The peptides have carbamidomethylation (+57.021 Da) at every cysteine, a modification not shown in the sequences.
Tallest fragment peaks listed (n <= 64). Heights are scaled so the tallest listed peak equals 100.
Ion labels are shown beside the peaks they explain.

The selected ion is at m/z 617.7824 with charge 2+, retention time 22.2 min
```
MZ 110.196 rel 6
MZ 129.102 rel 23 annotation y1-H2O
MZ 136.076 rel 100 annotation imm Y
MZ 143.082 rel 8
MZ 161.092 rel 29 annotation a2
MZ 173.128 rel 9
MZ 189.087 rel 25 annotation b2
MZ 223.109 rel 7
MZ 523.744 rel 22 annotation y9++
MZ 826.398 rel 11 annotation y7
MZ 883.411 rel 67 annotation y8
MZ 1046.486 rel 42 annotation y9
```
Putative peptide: TSYGDDTYGKK
Conf.: 90%
Other candidates: -
Mods: none | Formula: C53H79N13O21 | Monoisotopic mass: 1233.5513 Da | Precursor error: -0.9 ppm | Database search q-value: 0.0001 | Measured neutral mass: 1233.550 Da

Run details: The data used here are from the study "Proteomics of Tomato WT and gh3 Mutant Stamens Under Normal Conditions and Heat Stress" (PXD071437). Organism: Solanum lycopersicum. The sample: strain: Micro-Tom; material: stamens from 10 mm floral buds. The protease here was trypsin. Instrument: Q Exactive.